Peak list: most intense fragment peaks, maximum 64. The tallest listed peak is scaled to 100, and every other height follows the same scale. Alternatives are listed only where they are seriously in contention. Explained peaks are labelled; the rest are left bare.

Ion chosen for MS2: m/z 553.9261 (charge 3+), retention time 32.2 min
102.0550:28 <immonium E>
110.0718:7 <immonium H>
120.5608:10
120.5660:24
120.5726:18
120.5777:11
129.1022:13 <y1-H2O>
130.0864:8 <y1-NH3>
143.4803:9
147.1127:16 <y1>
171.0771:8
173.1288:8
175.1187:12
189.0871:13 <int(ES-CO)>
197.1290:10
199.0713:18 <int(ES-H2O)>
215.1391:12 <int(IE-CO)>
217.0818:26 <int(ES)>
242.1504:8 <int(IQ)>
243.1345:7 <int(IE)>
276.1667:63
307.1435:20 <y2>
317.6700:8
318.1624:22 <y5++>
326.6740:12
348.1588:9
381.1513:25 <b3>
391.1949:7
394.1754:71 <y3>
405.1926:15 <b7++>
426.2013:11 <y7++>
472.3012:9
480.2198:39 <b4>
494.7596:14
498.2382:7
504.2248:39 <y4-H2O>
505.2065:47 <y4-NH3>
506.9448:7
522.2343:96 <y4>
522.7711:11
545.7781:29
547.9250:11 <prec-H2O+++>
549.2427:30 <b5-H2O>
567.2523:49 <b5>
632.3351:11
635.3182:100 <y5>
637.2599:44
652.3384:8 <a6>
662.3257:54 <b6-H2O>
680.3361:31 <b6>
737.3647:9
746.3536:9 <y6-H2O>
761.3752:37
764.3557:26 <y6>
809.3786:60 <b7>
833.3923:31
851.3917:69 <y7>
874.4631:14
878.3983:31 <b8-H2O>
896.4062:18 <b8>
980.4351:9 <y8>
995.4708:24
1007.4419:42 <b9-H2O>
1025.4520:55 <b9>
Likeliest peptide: GEH[+57.0215]VSIESEIQSC[+57.0215]K (tentative) / GE[+57.0215]HVSIESEIQSC[+57.0215]K (doubtful) / [+57.0215]-GEHVSIESEIQSC[+57.0215]K (doubtful)
The doubt is over which residue is modified.

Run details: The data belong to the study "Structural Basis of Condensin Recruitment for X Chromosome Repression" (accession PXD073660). The sample under study is from Caenorhabditis elegans. Sample conditions: treatment: BS3 cross-linking; dose: 0.5 mM BS3; extract: in-gel trypsin digest of cross-linked bands. The protease used was trypsin. Spectra from Orbitrap Ascend.